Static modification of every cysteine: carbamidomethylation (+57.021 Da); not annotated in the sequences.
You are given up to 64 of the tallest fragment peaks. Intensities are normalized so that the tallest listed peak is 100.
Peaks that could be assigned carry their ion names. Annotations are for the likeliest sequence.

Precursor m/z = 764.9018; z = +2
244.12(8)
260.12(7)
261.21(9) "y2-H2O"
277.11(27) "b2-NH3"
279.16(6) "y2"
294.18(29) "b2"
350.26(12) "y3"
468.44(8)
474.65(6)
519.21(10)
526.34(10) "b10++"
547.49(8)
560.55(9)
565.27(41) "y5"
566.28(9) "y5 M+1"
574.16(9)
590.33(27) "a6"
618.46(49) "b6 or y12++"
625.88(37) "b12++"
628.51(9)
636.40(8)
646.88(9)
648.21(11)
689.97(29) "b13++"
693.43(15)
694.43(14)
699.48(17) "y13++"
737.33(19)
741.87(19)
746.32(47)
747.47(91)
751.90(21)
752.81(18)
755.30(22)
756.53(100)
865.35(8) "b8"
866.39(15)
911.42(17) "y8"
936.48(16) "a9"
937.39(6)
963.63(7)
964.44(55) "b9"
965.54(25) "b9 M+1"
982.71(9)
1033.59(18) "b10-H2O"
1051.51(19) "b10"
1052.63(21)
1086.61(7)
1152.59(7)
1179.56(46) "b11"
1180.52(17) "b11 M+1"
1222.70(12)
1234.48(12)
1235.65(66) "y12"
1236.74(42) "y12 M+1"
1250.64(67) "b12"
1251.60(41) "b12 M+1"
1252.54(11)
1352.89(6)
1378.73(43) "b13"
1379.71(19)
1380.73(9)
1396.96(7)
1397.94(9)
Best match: MR[Label:13C(6)]PGVACSVSQAQK[Label:2H(4)]
ID confidence: 99%
Matched intensity: 55%; Bond coverage: 9 of 13; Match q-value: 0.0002; Observed mass: 1527.789 Da; Order not fixed by the main ion series: P3-A6, C7-S8

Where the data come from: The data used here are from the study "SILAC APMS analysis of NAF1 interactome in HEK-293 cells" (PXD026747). This sample is of Homo sapiens origin. The sample: strain: Flp-In T-REx 293; material: cells; time: 3 h induction. The protein sample was treated with trypsin for digestion. Instrument for these spectra: LTQ Orbitrap Elite. MS2 resolution: low (0.5 m/z tolerance).